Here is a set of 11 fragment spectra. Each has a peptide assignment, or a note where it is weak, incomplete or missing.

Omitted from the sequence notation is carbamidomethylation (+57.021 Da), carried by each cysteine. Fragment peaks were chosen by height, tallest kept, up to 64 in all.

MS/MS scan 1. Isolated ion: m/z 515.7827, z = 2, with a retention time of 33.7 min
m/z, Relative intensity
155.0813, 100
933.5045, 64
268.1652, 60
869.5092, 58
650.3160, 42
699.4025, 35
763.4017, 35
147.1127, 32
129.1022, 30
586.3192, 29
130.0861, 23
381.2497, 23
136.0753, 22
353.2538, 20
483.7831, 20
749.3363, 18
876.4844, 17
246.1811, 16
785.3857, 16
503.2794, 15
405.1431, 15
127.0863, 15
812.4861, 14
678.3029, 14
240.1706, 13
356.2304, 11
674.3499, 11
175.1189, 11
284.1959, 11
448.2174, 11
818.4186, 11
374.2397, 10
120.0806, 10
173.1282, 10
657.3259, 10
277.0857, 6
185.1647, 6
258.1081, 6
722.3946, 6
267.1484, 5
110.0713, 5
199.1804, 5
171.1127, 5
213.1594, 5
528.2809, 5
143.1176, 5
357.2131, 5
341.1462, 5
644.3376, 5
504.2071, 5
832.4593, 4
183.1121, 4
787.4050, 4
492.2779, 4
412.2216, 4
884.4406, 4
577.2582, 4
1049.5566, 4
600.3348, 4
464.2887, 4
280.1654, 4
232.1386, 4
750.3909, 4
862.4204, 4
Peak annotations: 147.11 = y1; 246.18 = y2; 374.24 = y3; 503.28 = y4; 650.32 = y5; 763.40 = y6; 876.48 = y7; 933.50 = y8; 155.08 = b2; 268.17 = b3; 381.25 = b4; 528.28 = b5; 657.33 = b6; 785.39 = b7; 129.10 = y1-H2O; 130.09 = y1-NH3; 356.23 = y3-H2O; 357.21 = y3-NH3; 586.32 = y5-CH4SO; 699.40 = y6-CH4SO; 812.49 = y7-CH4SO; 869.51 = y8-CH4SO; 464.29 = b5-CH4SO; 127.09 = a2; 240.17 = a3; 353.25 = a4; 483.78 = parent-CH4SO 2+; 143.12 = int GL-CO; 171.11 = int GL; 258.11 = int EQ; 277.09 = int M[Oxidation]E; 284.20 = int GLI; 405.14 = int M[Oxidation]EQ
Matches:
1. PGLIM[Oxidation]EQVK (confidence 99%)
Theoretical neutral mass: 1029.5529 Da
Bond coverage: 8 of 8
Protein's organism: Homo sapiens
Stretches of unproven order: none

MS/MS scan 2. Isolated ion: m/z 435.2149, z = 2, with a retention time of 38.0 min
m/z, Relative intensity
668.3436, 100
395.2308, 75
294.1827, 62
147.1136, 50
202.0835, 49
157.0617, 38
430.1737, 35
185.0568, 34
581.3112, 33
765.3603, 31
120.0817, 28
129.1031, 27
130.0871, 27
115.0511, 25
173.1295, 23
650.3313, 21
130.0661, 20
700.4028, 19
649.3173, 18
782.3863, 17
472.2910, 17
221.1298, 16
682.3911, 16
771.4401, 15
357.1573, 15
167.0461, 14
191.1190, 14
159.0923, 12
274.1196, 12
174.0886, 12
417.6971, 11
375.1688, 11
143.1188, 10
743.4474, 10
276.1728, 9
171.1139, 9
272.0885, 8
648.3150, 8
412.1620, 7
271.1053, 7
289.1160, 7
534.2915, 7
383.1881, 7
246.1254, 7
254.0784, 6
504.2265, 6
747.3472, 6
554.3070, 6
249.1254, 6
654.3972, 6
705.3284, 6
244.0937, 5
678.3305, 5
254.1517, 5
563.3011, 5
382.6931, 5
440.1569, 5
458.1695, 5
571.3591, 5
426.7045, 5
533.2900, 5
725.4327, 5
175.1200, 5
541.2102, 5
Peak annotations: 147.11 = y1; 294.18 = y2; 395.23 = y3; 581.31 = y4; 668.34 = y5; 782.39 = y6; 202.08 = b2; 289.12 = b3; 129.10 = y1-H2O; 130.09 = y1-NH3; 276.17 = y2-H2O; 563.30 = y4-H2O; 650.33 = y5-H2O; 765.36 = y6-NH3; 382.69 = y6-H2O 2+; 383.19 = y6-NH3 2+; 185.06 = b2-NH3; 271.11 = b3-H2O; 272.09 = b3-NH3; 458.17 = b4-NH3; 174.09 = a2; 426.70 = parent-NH3 2+; 221.13 = int TF-CO; 246.13 = int SW-CO; 249.13 = int TF; 274.12 = int SW; 357.16 = int SWT-H2O; 375.17 = int SWT; 120.08 = imm F; 159.09 = imm W
Matches:
1. SNSWTFK (confidence 99%)
Theoretical neutral mass: 868.4079 Da
Bond coverage: 6 of 6
Stretches of unproven order: none

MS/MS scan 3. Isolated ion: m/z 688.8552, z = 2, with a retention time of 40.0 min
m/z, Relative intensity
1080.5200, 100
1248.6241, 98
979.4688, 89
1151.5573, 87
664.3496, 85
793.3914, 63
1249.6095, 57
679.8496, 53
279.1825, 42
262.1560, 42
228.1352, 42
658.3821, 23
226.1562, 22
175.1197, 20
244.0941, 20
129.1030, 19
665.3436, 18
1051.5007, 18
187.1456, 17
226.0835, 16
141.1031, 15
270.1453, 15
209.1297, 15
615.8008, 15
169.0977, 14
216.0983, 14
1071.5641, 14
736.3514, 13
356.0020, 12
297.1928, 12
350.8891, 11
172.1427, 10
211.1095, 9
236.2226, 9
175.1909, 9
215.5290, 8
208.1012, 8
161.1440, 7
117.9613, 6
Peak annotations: 175.12 = y1; 664.35 = y6; 793.39 = y7; 979.47 = y8; 1080.52 = y9; 1151.56 = y10; 1248.62 = y11; 226.16 = b2; 297.19 = b3; 1071.56 = b10; 615.80 = y11-H2O 2+; 209.13 = b2-NH3; 279.18 = b3-H2O; 679.85 = parent-H2O 2+; 141.10 = int PA-CO; 169.10 = int PA; 270.15 = int PAT
Matches:
1. KPATWETGISMR (confidence 99%)
Theoretical neutral mass: 1375.6918 Da
Bond coverage: 8 of 11
Protein's organism: Homo sapiens
Stretches of unproven order: T7-S10

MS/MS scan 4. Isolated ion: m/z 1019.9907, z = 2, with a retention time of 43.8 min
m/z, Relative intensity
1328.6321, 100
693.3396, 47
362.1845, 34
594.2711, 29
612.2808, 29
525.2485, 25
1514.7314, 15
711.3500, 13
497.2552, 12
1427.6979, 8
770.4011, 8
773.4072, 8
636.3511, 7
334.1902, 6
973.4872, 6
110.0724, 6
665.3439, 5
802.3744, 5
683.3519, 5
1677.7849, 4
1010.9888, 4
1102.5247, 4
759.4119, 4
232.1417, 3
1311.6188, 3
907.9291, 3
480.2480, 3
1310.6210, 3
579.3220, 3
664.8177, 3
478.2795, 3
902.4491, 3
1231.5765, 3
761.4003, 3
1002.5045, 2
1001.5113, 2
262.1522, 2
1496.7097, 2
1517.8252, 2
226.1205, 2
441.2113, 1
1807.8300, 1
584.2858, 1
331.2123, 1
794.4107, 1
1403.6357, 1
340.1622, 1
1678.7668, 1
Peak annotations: 232.14 = y2; 331.21 = y3; 478.28 = y4; 579.32 = y5; 636.35 = y6; 773.41 = y7; 902.45 = y8; 973.49 = y9; 1102.52 = y10; 1231.58 = y11; 1328.63 = y12; 664.82 = y12 2+; 1427.70 = y13; 1514.73 = y14; 1677.78 = y15; 907.93 = y16 2+; 362.18 = b3; 525.25 = b4; 612.28 = b5; 711.35 = b6; 1403.64 = b12; 1807.83 = b16; 1310.62 = y12-H2O; 1311.62 = y12-NH3; 1496.71 = y14-H2O; 594.27 = b5-H2O; 693.34 = b6-H2O; 334.19 = a3; 497.26 = a4; 584.29 = a5; 683.35 = a6; 1010.99 = parent-H2O 2+; 110.07 = imm H
Matches:
1. [Gln->pyro-Glu]-QLHYSVPEEAEHGTFVGR (confidence 99%)
Theoretical neutral mass: 2037.9545 Da
Bond coverage: 15 of 17
Protein's organism: Homo sapiens
Stretches of unproven order: Q1-L2, G17-R18

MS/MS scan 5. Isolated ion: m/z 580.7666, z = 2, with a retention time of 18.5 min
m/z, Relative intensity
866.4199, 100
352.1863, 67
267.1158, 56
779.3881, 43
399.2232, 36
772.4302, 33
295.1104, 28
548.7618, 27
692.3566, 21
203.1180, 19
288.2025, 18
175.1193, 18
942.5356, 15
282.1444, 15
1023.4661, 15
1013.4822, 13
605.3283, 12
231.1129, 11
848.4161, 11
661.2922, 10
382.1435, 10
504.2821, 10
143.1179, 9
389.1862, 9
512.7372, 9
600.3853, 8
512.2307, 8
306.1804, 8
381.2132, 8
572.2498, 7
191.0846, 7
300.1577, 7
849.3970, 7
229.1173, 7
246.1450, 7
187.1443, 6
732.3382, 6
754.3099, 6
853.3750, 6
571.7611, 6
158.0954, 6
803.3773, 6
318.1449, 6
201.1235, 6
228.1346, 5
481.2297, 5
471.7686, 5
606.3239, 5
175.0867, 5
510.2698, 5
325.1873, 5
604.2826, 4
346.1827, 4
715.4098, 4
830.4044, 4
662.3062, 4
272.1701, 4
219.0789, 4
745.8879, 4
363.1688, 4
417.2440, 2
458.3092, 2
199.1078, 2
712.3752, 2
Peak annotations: 175.12 = y1; 288.20 = y2; 417.24 = y3; 504.28 = y4; 605.33 = y5; 692.36 = y6; 779.39 = y7; 866.42 = y8; 1013.48 = y9; 295.11 = b2; 382.14 = b3; 158.10 = y1-NH3; 848.42 = y8-H2O; 849.40 = y8-NH3; 231.11 = b2-CH4SO; 318.14 = b3-CH4SO; 267.12 = a2; 571.76 = parent-H2O 2+; 572.25 = parent-NH3 2+
Matches:
1. M[Oxidation]FSSSTSEIR (confidence 99%)
Theoretical neutral mass: 1159.5179 Da
Bond coverage: 9 of 9
Protein's organism: Homo sapiens
Stretches of unproven order: none

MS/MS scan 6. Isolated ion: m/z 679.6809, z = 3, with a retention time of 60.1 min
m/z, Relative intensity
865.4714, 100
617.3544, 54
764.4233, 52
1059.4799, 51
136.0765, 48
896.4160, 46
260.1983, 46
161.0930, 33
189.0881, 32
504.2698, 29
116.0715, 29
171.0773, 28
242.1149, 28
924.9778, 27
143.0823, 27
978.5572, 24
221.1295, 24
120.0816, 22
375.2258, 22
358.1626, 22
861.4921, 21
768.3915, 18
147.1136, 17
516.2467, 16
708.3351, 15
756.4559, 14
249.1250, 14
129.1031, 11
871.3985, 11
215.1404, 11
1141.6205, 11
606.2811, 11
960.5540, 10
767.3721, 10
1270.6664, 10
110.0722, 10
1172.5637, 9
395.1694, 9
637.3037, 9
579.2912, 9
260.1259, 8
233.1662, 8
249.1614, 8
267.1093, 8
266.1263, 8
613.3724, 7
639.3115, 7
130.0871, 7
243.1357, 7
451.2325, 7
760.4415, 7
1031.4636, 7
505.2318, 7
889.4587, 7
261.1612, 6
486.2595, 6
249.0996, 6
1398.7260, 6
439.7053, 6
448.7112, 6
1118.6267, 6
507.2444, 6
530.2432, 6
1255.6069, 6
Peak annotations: 147.11 = y1; 260.20 = y2; 375.23 = y3; 504.27 = y4; 617.35 = y5; 764.42 = y6; 865.47 = y7; 978.56 = y8; 1141.62 = y9; 1270.67 = y10; 1398.73 = y11; 768.39 = y12 2+; 889.46 = y14 2+; 924.98 = y15 2+; 189.09 = b2; 260.13 = b3; 639.31 = b6; 767.37 = b7; 896.42 = b8; 448.71 = b8 2+; 1059.48 = b9; 530.24 = b9 2+; 1172.56 = b10; 637.30 = b11 2+; 129.10 = y1-H2O; 130.09 = y1-NH3; 486.26 = y4-H2O; 960.55 = y8-H2O; 171.08 = b2-H2O; 242.11 = b3-H2O; 439.71 = b8-H2O 2+; 1255.61 = b11-H2O; 161.09 = a2; 215.14 = int IT; 221.13 = int TF-CO; 233.17 = int FL-CO; 243.14 = int LE; 249.10 = int EH-H2O; 249.13 = int TF; 261.16 = int FL; 266.13 = int HQ; 267.11 = int EH; 358.16 = int LED; 395.17 = int EHQ; 451.23 = int ALEH; 505.23 = int FLED; 507.24 = int EYIT; 110.07 = imm H; 120.08 = imm F; 136.08 = imm Y
Matches:
1. STALEHQEYITFLEDLK (confidence 99%)
Theoretical neutral mass: 2036.0102 Da
Bond coverage: 14 of 16
Protein's organism: Homo sapiens
Stretches of unproven order: S1-T2, L4-E5

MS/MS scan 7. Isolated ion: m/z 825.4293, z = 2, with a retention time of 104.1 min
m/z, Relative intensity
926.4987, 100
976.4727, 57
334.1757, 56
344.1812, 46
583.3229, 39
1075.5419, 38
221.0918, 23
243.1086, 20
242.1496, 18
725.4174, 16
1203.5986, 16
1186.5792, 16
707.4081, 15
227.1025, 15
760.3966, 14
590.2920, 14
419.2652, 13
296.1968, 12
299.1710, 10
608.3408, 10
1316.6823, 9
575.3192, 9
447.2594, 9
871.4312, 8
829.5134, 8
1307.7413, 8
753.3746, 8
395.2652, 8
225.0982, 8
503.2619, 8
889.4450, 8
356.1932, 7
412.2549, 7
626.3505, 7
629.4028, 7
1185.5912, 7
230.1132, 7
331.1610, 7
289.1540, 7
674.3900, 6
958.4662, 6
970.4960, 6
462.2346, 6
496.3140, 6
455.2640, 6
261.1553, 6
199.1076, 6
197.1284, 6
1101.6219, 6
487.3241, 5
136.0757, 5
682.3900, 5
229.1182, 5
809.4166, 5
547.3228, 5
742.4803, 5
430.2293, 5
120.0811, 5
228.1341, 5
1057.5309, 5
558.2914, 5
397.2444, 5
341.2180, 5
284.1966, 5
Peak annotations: 243.11 = y2; 356.19 = y3; 503.26 = y4; 590.29 = y5; 760.40 = y7; 889.45 = y8; 976.47 = y9; 1075.54 = y10; 1203.60 = y11; 1316.68 = y12; 221.09 = b2; 334.18 = b3; 447.26 = b4; 575.32 = b5; 674.39 = b6; 225.10 = y2-H2O; 871.43 = y8-H2O; 958.47 = y9-H2O; 1057.53 = y10-H2O; 1185.59 = y11-H2O; 1186.58 = y11-NH3; 558.29 = b5-NH3; 419.27 = a4; 547.32 = a5; 228.13 = int QV; 242.15 = int LQ; 284.20 = int GLL; 341.22 = int LQV; 412.25 = int GLLQ; 120.08 = imm F; 136.08 = imm Y
Matches:
1. YGLLQVSEGLSFLHS (confidence 99%)
Theoretical neutral mass: 1648.8461 Da
Bond coverage: 11 of 14
Protein's organism: Homo sapiens
Stretches of unproven order: Y1-G2, G9-L10, H14-S15

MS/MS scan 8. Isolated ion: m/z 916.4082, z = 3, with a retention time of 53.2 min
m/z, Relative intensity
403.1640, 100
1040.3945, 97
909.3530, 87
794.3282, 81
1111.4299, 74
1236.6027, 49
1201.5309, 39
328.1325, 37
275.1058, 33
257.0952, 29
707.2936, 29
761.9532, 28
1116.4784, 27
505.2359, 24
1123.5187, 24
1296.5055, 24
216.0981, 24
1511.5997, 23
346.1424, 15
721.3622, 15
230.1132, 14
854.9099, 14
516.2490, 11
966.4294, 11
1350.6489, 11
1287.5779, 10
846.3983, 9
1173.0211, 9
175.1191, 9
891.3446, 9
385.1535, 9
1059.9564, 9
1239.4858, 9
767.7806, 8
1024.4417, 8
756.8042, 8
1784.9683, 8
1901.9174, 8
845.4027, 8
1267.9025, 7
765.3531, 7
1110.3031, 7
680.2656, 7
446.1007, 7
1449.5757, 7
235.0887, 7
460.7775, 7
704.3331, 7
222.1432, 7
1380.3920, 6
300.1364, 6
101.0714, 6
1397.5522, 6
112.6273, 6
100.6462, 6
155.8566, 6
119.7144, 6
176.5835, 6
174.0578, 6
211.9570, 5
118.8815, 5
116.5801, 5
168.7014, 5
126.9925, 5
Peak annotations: 175.12 = y1; 505.24 = y4; 707.29 = y6; 794.33 = y7; 909.35 = y8; 1040.39 = y9; 1111.43 = y10; 1239.49 = y11; 1296.51 = y12; 1397.55 = y13; 1511.60 = y14; 966.43 = y18 2+; 1116.48 = y21 2+; 1173.02 = y22 2+; 1201.53 = y23 2+; 1287.58 = y25 2+; 174.06 = b1; 275.11 = b2; 346.14 = b3; 403.16 = b4; 516.25 = b5; 1123.52 = b11; 1236.60 = b12; 1350.65 = b13; 891.34 = y8-H2O; 257.10 = b2-H2O; 328.13 = b3-H2O; 385.15 = b4-H2O; 845.40 = b17-H2O 2+; 216.10 = int NT; 230.11 = int TAG; 101.07 = imm Q
Matches:
1. [Acetyl]-MTAGINADGHLINTGQAMDSSDNSER (confidence 99%)
Theoretical neutral mass: 2746.1923 Da
Bond coverage: 18 of 25
Protein's organism: Homo sapiens
Stretches of unproven order: N6-D8, G9-L11, S21-D22, N23-E25

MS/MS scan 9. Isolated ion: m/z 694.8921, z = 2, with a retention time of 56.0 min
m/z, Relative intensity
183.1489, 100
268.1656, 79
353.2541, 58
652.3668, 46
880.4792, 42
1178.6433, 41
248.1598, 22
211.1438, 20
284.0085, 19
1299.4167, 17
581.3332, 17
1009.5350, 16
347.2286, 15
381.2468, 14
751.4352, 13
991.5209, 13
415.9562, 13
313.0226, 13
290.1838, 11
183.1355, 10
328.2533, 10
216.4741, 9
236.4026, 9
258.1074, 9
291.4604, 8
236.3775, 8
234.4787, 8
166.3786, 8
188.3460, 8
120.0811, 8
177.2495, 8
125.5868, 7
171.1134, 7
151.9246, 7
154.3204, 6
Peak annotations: 248.16 = y2; 347.23 = y3; 581.33 = y5; 652.37 = y6; 751.44 = y7; 880.48 = y8; 1178.64 = y11; 211.14 = b2; 268.17 = b3; 381.25 = b4; 183.15 = a2; 353.25 = a4; 171.11 = int LG; 258.11 = int QE; 120.08 = imm F
Matches:
1. PLGLQEVASFVTK (confidence 99%)
Theoretical neutral mass: 1387.7711 Da
Bond coverage: 9 of 12
Protein's organism: Homo sapiens
Stretches of unproven order: P1-L2, S9-F10, T12-K13

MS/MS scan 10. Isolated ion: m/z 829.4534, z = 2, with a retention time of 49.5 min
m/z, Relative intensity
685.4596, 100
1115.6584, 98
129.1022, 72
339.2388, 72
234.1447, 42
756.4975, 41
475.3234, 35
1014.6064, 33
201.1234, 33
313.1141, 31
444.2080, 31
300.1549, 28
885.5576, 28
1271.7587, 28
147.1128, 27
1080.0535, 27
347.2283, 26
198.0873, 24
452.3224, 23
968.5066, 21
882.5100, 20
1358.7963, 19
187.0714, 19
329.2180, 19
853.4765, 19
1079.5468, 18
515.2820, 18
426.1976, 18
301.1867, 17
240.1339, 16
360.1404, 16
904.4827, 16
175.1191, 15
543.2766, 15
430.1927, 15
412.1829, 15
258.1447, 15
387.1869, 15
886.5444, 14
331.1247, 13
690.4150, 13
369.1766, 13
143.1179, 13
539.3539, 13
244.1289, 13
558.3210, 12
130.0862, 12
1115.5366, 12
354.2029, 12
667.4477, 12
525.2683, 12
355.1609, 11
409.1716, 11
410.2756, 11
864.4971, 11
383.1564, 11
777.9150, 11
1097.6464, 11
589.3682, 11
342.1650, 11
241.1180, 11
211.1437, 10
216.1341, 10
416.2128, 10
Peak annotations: 147.11 = y1; 234.14 = y2; 347.23 = y3; 475.32 = y4; 685.46 = y6; 756.50 = y7; 558.32 = y10 2+; 187.07 = b2; 300.15 = b3; 387.19 = b4; 444.21 = b5; 543.28 = b6; 129.10 = y1-H2O; 130.09 = y1-NH3; 216.13 = y2-H2O; 329.22 = y3-H2O; 667.45 = y6-H2O; 369.18 = b4-H2O; 426.20 = b5-H2O; 525.27 = b6-H2O; 416.21 = a5; 515.28 = a6; 240.13 = int LSG-H2O; 244.13 = int SGV; 258.14 = int LSG; 339.24 = int PLK; 360.14 = int TEE; 410.28 = int APLK; 452.32 = int PLKL; 539.35 = int PLKLS
Matches:
1. ADLSGVTEEAPLKLSK (confidence 99%)
Theoretical neutral mass: 1656.8934 Da
Bond coverage: 11 of 15
Protein's organism: Homo sapiens
Stretches of unproven order: A1-D2, T7-E9, P11-L12

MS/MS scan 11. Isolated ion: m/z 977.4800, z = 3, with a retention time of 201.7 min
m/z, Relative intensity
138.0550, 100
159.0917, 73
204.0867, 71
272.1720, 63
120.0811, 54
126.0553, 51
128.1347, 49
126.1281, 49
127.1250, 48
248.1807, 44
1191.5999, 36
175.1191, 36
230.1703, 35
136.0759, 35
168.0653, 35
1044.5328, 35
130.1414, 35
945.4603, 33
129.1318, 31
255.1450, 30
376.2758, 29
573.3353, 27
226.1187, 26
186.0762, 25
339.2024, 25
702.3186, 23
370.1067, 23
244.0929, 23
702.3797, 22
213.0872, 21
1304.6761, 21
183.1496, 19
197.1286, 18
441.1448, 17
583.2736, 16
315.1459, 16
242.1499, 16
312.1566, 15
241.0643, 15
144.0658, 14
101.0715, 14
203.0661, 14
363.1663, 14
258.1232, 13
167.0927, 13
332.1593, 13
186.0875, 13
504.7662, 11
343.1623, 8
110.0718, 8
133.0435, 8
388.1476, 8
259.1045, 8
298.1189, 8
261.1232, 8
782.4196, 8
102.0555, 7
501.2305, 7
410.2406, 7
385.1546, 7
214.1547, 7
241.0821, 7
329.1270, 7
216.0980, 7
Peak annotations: 175.12 = y1; 272.17 = y2; 573.34 = y5; 702.38 = y6; 945.46 = y8; 1044.53 = y9; 1191.60 = y10; 1304.68 = y11; 203.07 = b2; 388.15 = b4; 501.23 = b5; 255.15 = y2-NH3; 339.20 = int PIQ; 343.16 = int VNE; 410.24 = int PIQA; 101.07 = imm Q; 102.06 = imm E; 120.08 = imm F; 159.09 = imm W
Matches:
1. SDGQLQEGSPIQAWQLFVNEESTIPR at M+1 (confidence 60%)
2. SDGQLQEGSPIQ[Deamidated]AWQLFVNEESTIPR (confidence 10%)
3. SDGQLQEGSPIQAWQ[Deamidated]LFVNEESTIPR (confidence 10%)
4. SDGQLQ[Deamidated]EGSPIQAWQLFVNEESTIPR (confidence 10%)
Protein's organism: Homo sapiens

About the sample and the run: Organism: Homo sapiens. The experiment used HCD for fragmentation.